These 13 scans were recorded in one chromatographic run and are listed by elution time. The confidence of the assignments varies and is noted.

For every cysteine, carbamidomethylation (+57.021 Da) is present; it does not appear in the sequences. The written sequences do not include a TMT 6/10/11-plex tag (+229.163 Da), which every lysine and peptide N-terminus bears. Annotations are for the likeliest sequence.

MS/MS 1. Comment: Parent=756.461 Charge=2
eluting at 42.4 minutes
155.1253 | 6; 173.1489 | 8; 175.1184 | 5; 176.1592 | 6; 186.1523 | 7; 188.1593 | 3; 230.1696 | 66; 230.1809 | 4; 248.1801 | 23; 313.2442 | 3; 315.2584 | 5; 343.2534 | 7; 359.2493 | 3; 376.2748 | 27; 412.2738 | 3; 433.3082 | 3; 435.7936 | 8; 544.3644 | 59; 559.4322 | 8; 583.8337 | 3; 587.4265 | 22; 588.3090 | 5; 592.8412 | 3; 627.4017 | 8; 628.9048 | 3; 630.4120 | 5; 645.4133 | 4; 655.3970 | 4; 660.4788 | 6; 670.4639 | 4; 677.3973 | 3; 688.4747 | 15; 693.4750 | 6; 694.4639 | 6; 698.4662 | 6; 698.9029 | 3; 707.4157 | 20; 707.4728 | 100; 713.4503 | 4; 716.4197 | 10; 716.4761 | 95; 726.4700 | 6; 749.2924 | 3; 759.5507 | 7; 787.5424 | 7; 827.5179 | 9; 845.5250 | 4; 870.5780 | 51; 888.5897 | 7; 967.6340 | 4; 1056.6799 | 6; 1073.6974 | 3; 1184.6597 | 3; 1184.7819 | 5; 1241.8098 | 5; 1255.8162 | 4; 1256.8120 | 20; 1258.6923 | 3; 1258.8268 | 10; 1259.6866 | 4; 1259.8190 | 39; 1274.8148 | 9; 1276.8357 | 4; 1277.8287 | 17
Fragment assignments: cleaved tag (230.1696), y1-NH3 (359.2493), y1 (376.2748), b4-H3PO4++ (435.7936), y3 (544.3644), a1 (559.4322), b1 (587.4265), y4-H3PO4 (627.4017), a2 (660.4788), b2-H2O (670.4639), b2 (688.4747), precursor-H3PO4++ (707.4728), y5-H3PO4 (726.4700), a3 (759.5507), b3 (787.5424), y6-H3PO4 (827.5179), b4-H3PO4 (870.5780), b5-H3PO4 (967.6340)
Best match: KTVT[Phospho]PAK
ID confidence: very strong
Alternatives: none in contention

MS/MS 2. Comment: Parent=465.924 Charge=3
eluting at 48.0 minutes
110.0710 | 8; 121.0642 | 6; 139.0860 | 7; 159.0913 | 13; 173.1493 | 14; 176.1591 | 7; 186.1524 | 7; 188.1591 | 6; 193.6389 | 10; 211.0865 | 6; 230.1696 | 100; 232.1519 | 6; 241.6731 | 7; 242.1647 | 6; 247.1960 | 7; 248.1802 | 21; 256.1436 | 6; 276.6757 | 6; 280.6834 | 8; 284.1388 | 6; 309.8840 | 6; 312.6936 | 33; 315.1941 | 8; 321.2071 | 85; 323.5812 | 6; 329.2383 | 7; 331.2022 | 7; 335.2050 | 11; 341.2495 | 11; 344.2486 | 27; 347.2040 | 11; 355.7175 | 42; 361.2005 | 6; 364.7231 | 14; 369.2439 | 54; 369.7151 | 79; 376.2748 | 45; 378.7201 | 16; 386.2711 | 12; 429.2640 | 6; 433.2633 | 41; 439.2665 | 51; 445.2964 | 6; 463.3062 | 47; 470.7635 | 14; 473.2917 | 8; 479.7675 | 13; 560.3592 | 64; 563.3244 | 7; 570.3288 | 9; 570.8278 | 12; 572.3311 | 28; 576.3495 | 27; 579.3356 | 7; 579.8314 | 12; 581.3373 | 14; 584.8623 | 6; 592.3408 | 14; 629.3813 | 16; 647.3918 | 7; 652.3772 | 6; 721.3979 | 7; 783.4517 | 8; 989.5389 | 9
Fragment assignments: immonium W (159.0913), b1++ (193.6389), cleaved tag (230.1696), b2++ (242.1647), y3++ (280.6834), y4-H3PO4++ (315.1941), b3++ (335.2050), b4-H3PO4++ (369.7151), y1 (376.2748), b1 (386.2711), precursor-H3PO4+++ (433.2633), y2-H2O (445.2964), y2 (463.3062), y3 (560.3592), y4-H3PO4 (629.3813), b3-NH3 (652.3772)
Best match: RPWS[Phospho]PSK
ID confidence: very strong
Alternatives: none in contention

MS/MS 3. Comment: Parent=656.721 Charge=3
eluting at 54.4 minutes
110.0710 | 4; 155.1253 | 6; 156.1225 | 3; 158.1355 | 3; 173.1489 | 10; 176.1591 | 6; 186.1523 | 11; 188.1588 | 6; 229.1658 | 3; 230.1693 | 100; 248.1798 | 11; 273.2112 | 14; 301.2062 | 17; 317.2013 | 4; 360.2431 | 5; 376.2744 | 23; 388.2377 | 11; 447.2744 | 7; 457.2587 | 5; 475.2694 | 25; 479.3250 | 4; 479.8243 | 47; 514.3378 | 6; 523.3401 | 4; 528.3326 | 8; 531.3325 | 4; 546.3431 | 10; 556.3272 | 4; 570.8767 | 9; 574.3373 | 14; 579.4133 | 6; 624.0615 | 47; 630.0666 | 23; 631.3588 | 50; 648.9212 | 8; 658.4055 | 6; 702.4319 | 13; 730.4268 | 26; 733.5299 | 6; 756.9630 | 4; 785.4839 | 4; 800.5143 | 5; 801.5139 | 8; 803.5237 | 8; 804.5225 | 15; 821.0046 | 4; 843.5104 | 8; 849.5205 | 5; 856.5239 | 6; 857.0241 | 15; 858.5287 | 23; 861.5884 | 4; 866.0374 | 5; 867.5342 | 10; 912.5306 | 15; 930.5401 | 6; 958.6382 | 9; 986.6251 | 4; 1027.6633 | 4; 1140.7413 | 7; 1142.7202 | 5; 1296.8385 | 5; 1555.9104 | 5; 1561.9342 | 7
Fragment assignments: cleaved tag (230.1693), a1 (273.2112), b1 (301.2062), a2 (360.2431), y1 (376.2744), b2 (388.2377), a3 (447.2744), b3-H2O (457.2587), b3 (475.2694), y4++ (479.8243), y5-H3PO4++ (514.3378), a4 (546.3431), b4-H2O (556.3272), y6-H3PO4++ (570.8767), b4 (574.3373), precursor-H3PO4+++ (624.0615), b5 (631.3588), y8-H3PO4++ (648.9212), a6 (702.4319), b6 (730.4268), y2 (733.5299), y11-H3PO4++ (785.4839), b7 (843.5104), y3 (861.5884), b8-H3PO4 (912.5306), y4 (958.6382), y5-H3PO4 (1027.6633), y6-H3PO4 (1140.7413), y8-H3PO4 (1296.8385)
Best match: ASSVGVLS[Phospho]PQKK
ID confidence: very strong
Alternatives: none in contention

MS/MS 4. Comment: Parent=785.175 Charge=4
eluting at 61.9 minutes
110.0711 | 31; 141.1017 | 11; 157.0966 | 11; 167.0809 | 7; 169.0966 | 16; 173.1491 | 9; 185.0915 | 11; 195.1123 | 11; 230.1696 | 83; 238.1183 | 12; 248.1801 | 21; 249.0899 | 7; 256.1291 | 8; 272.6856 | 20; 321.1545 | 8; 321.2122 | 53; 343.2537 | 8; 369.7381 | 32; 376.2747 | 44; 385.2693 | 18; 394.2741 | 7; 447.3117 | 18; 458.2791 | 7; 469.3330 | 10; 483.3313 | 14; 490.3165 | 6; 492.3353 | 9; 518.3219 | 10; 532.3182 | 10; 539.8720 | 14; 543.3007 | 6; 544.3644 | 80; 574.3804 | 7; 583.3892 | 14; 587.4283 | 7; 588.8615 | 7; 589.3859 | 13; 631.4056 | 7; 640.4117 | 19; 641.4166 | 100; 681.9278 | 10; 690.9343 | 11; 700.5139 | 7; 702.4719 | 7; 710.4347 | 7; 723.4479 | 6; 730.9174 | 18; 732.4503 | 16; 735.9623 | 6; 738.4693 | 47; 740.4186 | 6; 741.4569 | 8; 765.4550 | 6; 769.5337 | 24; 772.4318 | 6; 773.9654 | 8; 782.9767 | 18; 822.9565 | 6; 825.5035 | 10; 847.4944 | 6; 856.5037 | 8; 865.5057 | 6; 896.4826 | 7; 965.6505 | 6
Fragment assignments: int. PA-CO (141.1017), int. SP-CO (157.0966), int. SP-H2O (167.0809), int. PA (169.0966), int. SP (185.0915), int. PP (195.1123), cleaved tag (230.1696), int. PAS-H2O (238.1183), int. TM[Oxidation] (249.0899), int. PAS (256.1291), y3++ (272.6856), y4++ (321.2122), b1 (343.2537), y5++ (369.7381), y1 (376.2747), b3-H3PO4++ (385.2693), y2 (447.3117), b5-H3PO4++ (483.3313), b5++ (532.3182), b6-H3PO4++ (539.8720), y3 (544.3644), b7-H3PO4++ (583.3892), b6++ (588.8615), b8-H3PO4++ (640.4117), y4 (641.4166), b9-H3PO4++ (690.9343), b2 (700.5139), b9-H2O++ (730.9174), y5 (738.4693), b10-H3PO4++ (741.4569), b3-H3PO4 (769.5337), y6 (825.5035), b12-H3PO4++ (856.5037), b12-H2O++ (896.4826), b5-H3PO4 (965.6505)
Best match: LKS[Phospho]PVLSNTTTEPASTM[Oxidation]SPPPAK
ID confidence: very strong
Alternatives: none in contention

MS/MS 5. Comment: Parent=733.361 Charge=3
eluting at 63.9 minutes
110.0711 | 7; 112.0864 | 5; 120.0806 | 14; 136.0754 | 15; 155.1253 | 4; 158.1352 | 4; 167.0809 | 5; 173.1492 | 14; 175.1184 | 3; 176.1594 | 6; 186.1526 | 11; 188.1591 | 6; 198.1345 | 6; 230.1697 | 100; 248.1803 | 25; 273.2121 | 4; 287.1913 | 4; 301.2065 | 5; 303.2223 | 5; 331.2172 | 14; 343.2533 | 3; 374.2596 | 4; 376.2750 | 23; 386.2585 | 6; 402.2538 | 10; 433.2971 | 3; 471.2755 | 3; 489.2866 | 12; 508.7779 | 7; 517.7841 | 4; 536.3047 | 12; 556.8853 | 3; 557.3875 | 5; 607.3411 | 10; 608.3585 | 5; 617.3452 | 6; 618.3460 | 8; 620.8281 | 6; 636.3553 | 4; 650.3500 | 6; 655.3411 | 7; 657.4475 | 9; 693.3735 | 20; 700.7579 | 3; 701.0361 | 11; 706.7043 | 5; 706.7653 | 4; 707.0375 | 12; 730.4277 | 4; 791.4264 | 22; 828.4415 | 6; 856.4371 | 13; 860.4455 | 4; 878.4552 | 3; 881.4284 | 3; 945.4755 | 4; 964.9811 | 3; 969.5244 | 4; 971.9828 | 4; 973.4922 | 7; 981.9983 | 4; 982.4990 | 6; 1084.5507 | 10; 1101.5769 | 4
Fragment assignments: immonium R-NH3 (112.0864), immonium F (120.0806), immonium Y (136.0754), cleaved tag (230.1697), a1 (303.2223), b1 (331.2172), a2 (374.2596), y1 (376.2750), b2 (402.2538), b3-H2O (471.2755), b3 (489.2866), y7-H3PO4++ (508.7779), y2 (536.3047), y3 (607.3411), a4 (608.3585), b4-H2O (618.3460), b9++ (620.8281), b4 (636.3553), b10-H3PO4++ (655.3411), b5 (693.3735), y5 (791.4264), a6 (828.4415), b6 (856.4371), y6-H3PO4 (860.4455), b7 (969.5244), b8 (1084.5507)
Best match: TASFGYLDRS[Phospho]PSACK
ID confidence: very strong
Alternatives: none in contention

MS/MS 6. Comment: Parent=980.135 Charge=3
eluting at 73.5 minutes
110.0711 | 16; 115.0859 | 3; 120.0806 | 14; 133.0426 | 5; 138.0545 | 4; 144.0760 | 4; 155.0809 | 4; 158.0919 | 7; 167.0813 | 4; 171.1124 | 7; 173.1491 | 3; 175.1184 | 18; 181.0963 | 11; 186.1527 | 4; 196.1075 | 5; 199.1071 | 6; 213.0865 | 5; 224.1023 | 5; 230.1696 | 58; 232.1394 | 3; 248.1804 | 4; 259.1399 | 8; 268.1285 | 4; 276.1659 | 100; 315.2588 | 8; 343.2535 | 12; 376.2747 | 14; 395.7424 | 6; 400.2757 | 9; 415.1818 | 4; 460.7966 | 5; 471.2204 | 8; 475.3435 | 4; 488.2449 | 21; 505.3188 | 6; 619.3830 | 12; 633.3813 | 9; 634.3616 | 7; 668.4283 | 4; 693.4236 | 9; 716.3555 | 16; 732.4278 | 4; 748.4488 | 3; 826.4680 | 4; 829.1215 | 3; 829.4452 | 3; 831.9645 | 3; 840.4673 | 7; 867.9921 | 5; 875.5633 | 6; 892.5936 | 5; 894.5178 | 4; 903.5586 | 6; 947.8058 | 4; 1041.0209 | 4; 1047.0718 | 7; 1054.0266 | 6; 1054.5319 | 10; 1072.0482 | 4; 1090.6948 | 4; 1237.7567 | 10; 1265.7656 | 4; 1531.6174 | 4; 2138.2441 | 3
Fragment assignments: immonium F (120.0806), immonium C(cam) (133.0426), int. GP (155.0809), y1-NH3 (158.0919), int. PT-CO (171.1124), y1 (175.1184), int. PT-H2O (181.0963), int. PT (199.1071), int. PD (213.0865), cleaved tag (230.1696), y2-NH3 (259.1399), y2 (276.1659), a1 (315.2588), b1 (343.2535), b6-NH3++ (395.7424), b2 (400.2757), int. PTSE (415.1818), b7++ (460.7966), y4-NH3 (471.2204), y4 (488.2449), b10++ (633.3813), b5-NH3 (693.4236), y6 (716.3555), b12++ (732.4278), b14++ (840.4673), b7-NH3 (903.5586)
Best match: LGPGRPLPTFPTSECTS[Phospho]DVEPDTR
ID confidence: weak
Alternatives: LGPGRPLPTFPTSECT[Phospho]SDVEPDTR [very weak]
These differ only in where the modification sits.

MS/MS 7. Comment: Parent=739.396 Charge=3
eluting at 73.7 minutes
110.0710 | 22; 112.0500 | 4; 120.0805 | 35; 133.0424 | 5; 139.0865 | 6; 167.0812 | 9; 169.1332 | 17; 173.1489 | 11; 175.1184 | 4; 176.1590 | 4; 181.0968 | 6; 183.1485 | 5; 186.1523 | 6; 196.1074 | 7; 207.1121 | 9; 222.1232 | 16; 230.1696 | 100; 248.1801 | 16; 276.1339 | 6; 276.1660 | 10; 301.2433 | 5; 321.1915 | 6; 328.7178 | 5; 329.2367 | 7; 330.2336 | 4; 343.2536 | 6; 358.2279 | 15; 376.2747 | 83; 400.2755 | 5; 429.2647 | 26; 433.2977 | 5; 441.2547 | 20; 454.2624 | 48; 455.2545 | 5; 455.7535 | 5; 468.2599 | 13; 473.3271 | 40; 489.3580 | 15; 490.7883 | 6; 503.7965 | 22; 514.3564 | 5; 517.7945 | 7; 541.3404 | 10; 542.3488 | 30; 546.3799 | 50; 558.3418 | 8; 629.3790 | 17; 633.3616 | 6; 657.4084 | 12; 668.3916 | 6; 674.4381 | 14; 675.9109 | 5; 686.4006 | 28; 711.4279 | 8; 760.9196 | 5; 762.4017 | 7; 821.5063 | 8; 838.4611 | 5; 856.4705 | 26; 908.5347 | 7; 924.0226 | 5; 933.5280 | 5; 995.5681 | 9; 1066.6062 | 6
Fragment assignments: immonium F (120.0805), cleaved tag (230.1696), int. FQ (276.1339), a1 (330.2336), b1 (358.2279), y1 (376.2747), b2 (429.2647), y2 (489.3580), a3 (514.3564), b3 (542.3488), y3 (546.3799), b4 (629.3790), y4-NH3 (657.4084), b5-H2O (668.3916), y4 (674.4381), b5 (686.4006), y5 (821.5063), b7-H3PO4 (856.4705), y6 (908.5347), y7 (995.5681), y8 (1066.6062)
Best match: QAISGTS[Phospho]PVASSFQGIK
ID confidence: moderate
Alternatives: QAISGT[Phospho]SPVASSFQGIK [very weak]
These differ only in where the modification sits.

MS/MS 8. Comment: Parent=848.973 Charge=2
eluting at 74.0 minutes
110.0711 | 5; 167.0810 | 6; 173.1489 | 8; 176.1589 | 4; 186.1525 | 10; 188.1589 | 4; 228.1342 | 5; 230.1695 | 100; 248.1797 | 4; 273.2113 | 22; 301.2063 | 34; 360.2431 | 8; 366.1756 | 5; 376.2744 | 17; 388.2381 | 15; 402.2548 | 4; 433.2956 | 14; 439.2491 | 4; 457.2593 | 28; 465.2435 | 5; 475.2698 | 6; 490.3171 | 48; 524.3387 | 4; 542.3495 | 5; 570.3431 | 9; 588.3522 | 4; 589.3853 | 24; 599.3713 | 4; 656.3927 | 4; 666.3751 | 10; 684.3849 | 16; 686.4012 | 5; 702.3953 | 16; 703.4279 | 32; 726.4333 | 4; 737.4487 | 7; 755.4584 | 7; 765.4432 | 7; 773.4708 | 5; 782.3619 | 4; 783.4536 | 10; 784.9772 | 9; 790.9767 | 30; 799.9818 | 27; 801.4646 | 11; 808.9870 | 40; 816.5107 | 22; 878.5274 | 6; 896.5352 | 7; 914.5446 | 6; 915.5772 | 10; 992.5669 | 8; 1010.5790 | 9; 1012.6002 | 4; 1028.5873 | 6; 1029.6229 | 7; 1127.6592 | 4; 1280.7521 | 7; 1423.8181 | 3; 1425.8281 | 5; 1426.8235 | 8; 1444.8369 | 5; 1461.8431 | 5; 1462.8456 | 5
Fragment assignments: int. LN (228.1342), cleaved tag (230.1695), a1 (273.2113), b1 (301.2063), a2 (360.2431), y1 (376.2744), b2 (388.2381), y2 (433.2956), b3-H3PO4 (457.2593), y3 (490.3171), b4-H3PO4 (570.3431), y4 (589.3853), b5-H3PO4 (684.3849), y5-NH3 (686.4012), y5 (703.4279), b5 (782.3619), b6-H3PO4 (783.4536), precursor-H3PO4++ (799.9818), y6 (816.5107), b7-H3PO4 (896.5352), y7 (915.5772), b8-H3PO4 (1010.5790), y8-NH3 (1012.6002), y8 (1029.6229)
Best match: ASS[Phospho]LNVLNVGGK
ID confidence: very strong
Alternatives: none in contention

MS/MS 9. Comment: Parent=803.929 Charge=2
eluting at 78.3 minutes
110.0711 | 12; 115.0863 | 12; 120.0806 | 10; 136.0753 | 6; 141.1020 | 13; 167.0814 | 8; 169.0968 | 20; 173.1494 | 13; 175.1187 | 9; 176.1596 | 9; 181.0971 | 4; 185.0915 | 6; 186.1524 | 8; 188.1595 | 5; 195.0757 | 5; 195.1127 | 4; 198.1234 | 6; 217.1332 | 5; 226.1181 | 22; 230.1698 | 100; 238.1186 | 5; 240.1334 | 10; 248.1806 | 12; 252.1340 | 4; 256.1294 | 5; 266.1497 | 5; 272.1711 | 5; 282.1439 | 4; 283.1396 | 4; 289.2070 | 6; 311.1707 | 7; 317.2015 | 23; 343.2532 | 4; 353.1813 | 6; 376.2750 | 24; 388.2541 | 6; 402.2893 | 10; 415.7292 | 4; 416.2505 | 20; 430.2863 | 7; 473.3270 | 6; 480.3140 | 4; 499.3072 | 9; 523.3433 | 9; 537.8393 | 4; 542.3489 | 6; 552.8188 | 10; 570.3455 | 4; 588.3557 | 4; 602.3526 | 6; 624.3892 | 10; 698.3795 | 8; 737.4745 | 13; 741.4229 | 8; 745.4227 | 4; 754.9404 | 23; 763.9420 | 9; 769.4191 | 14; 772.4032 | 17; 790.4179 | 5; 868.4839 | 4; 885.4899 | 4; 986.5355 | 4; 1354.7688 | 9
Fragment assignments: immonium F (120.0806), cleaved tag (230.1698), a1 (289.2070), b1 (317.2015), y1 (376.2750), a2 (402.2893), b2 (430.2863), b3-H2O (499.3072), y2 (523.3433), b4-H2O (570.3455), b4 (588.3557), y3 (624.3892), y4 (737.4745), precursor-H3PO4++ (754.9404), b6-H3PO4 (772.4032), b7-H3PO4 (885.4899), b8-H3PO4 (986.5355)
Best match: SISAS[Phospho]DLTFK
ID confidence: moderate
Alternatives: SIS[Phospho]ASDLTFK [very weak]
These differ only in where the modification sits.

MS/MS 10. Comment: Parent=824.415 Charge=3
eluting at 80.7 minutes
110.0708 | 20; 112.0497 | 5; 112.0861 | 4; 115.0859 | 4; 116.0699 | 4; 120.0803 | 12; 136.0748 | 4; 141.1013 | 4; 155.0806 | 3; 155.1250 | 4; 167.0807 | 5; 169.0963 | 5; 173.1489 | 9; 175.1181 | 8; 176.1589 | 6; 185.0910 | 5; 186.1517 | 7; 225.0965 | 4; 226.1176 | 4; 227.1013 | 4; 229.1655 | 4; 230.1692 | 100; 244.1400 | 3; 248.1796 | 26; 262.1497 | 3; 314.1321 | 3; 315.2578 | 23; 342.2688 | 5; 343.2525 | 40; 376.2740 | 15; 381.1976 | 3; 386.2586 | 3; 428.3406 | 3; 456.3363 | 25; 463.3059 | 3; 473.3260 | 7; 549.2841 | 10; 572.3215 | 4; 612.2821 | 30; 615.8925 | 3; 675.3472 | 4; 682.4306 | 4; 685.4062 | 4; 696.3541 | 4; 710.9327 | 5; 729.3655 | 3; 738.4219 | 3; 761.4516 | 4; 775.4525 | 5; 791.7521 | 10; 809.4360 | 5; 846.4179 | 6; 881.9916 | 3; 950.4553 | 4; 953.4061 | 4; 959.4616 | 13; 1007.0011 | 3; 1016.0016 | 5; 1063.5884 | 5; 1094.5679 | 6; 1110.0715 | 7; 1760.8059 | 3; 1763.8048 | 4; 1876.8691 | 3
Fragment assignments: immonium H (110.0708), immonium R-NH3 (112.0861), immonium F (120.0803), y1 (175.1181), int. SH (225.0965), int. PE (227.1013), cleaved tag (230.1692), y2-H2O (244.1400), y2 (262.1497), int. PES (314.1321), a1 (315.2578), b1 (343.2525), y3-H2O (381.1976), a2 (428.3406), b2 (456.3363), y6-H3PO4 (612.2821), b4 (682.4306), b8++ (710.9327), y11-H3PO4++ (729.3655), b9++ (775.4525), precursor-H3PO4+++ (791.7521), y13-H3PO4++ (846.4179), y9-H3PO4 (953.4061), y15-H3PO4++ (959.4616), y16-H3PO4++ (1016.0016), b7 (1063.5884)
Best match: ILPESFFKEPDS[Phospho]GSHSR
ID confidence: weak
Alternatives: ILPESFFKEPDSGSHS[Phospho]R [very weak]; ILPESFFKEPDSGS[Phospho]HSR [very weak]
These differ only in where the modification sits.

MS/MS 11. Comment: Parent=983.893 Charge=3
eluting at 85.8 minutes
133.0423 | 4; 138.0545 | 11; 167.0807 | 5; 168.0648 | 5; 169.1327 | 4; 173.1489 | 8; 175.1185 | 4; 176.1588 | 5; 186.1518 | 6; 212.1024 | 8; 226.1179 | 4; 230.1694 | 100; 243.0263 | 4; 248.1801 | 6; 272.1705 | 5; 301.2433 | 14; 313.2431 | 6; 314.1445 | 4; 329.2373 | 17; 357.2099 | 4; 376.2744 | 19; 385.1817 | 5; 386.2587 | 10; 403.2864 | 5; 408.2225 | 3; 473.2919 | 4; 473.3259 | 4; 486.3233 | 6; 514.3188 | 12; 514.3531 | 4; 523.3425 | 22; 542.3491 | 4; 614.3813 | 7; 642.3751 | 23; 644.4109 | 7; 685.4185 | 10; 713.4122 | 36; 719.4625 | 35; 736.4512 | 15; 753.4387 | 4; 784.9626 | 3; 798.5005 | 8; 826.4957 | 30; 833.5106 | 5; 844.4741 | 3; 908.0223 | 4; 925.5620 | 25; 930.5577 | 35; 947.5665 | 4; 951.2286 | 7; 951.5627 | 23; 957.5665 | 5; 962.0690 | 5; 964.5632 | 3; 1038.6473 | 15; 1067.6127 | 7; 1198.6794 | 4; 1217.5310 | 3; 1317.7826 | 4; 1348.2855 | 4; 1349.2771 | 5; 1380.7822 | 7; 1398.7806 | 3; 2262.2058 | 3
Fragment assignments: immonium C(cam) (133.0423), int. PN (212.1024), cleaved tag (230.1694), a1 (301.2433), int. GQQ (314.1445), b1 (329.2373), y1 (376.2744), int. GQQA (385.1817), b2 (386.2587), int. PNPV (408.2225), a3 (486.3233), b3 (514.3188), y2 (523.3425), int. PSK (542.3491), a4 (614.3813), b4 (642.3751), y7++ (644.4109), a5 (685.4185), b5 (713.4122), y4 (719.4625), y9++ (736.4512), int. PSKPN (753.4387), a6 (798.5005), b6 (826.4957), y5 (833.5106), b7 (925.5620), y6 (930.5577), precursor-H3PO4+++ (951.2286), b8 (1038.6473), b9 (1198.6794), b11-H3PO4 (1380.7822)
Best match: VGQQAIVLCIS[Phospho]PSKPNPVFK
ID confidence: very strong
Alternatives: none in contention

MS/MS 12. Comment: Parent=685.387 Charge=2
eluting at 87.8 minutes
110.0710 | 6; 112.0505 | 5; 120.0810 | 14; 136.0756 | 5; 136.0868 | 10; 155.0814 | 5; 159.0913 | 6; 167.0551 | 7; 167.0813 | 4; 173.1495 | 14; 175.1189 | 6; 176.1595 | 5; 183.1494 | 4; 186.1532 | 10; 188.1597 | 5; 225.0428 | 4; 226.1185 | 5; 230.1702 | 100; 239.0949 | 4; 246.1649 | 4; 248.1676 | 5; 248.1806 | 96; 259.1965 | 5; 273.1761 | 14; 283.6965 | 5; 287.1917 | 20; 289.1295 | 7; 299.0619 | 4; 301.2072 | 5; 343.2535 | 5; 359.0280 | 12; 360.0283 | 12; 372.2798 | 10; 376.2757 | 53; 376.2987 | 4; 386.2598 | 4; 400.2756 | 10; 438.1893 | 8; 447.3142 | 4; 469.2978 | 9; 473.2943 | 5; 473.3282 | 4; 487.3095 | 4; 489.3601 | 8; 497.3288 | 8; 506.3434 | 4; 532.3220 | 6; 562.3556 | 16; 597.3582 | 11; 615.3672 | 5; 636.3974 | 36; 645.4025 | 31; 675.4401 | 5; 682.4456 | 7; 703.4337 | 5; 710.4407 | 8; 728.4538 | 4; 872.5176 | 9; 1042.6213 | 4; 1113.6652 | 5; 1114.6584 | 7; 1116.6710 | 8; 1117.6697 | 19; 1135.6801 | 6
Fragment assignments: immonium W (159.0913), cleaved tag (230.1702), a1 (259.1965), b1 (287.1917), a2 (372.2798), y1 (376.2757), b2 (400.2756), b3-H3PO4 (469.2978), y2 (562.3556), b4-H3PO4 (597.3582), precursor-H3PO4++ (636.3974), y3 (675.4401), b5-H3PO4 (710.4407), y5-H3PO4 (872.5176)
Best match: GIS[Phospho]QLWK
ID confidence: very strong
Alternatives: none in contention

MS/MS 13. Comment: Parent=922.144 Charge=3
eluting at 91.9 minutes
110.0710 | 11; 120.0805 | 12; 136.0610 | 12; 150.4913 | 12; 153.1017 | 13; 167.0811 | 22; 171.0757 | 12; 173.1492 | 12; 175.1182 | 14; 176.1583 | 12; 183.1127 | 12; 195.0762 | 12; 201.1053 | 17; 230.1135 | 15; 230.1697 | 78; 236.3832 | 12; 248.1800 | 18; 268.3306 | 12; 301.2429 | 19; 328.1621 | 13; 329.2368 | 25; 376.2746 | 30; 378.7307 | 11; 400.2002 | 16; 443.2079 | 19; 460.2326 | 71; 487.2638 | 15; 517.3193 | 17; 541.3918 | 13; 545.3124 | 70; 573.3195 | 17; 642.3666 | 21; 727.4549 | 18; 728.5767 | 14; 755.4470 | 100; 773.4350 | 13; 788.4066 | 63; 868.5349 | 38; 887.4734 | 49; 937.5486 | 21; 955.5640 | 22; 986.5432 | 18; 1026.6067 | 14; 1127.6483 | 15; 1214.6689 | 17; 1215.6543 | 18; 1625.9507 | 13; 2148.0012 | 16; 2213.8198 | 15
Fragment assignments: y1 (175.1182), int. TQ (230.1135), cleaved tag (230.1697), a1 (301.2429), b1 (329.2368), y4-NH3 (443.2079), y4 (460.2326), a3 (517.3193), b3 (545.3124), y5 (573.3195), b4 (642.3666), a5 (727.4549), b5 (755.4470), y7 (788.4066), b6 (868.5349), y8 (887.4734), b7-H2O (937.5486), b7 (955.5640), y9 (986.5432), b8 (1026.6067), b9 (1127.6483), b10 (1214.6689), y11 (1215.6543)
Best match: VSEPLLSATSAS[Phospho]PTQVVSQLPMGR
ID confidence: strong
Alternatives: VSEPLLSATS[Phospho]ASPTQVVSQLPMGR [very weak]
These differ only in where the modification sits.

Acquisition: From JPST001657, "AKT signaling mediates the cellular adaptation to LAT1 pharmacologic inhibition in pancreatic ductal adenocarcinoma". The sample was prepared from Homo sapiens. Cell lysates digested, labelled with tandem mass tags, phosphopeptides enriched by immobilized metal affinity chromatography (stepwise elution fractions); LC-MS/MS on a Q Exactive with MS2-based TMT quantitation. The sample was digested using trypsin. For these measurements the instrument was Q Exactive.